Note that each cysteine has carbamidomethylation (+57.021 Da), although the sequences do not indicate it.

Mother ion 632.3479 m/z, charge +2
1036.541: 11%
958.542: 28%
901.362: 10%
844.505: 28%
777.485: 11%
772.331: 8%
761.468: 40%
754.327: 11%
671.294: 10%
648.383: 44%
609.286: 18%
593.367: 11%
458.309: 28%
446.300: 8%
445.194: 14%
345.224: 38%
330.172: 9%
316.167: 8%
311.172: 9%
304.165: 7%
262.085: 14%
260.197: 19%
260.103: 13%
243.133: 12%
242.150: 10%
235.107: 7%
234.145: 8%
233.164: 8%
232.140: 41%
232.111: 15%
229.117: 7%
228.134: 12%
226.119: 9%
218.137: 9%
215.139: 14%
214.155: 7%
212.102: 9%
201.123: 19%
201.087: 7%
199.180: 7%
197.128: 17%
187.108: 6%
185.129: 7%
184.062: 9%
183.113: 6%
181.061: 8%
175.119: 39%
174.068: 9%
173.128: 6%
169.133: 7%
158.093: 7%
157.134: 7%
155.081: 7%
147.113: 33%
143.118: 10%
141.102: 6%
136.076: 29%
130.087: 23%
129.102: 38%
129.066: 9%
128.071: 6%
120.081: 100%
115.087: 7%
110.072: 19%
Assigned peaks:
175.12,y1+
232.14,y2+
345.22,y3+
458.31,y4+
648.38,y5+
761.47,y6+
129.07,b2+
242.15,b3+
158.09,y1-NH3+
844.51,y7-CH4SO+
958.54,y8-CH4SO+
214.16,a3+
Proposed peptide: AGLNM(+15.99)LW(+3.99)IIGR
Reliability: highly likely, 90%
Could also be: none close
Modifications: oxidation on M5 and oxidation to kynurenine on W7; Monoisotopic mass: 1262.6805 Da; Error: +0.6 ppm; Cleavages seen: 8 of 10; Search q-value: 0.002; Precursor neutral mass: 1262.681 Da; Residues whose order the peaks leave open: A1-G2, N4-M5

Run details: Organisms in this study: Spodoptera frugiperda and Trichoplusia ni. The proteins underwent trypsin digestion. The peak lists were processed by MaxQuant, which moves fragments of known charge to their 1+ m/z.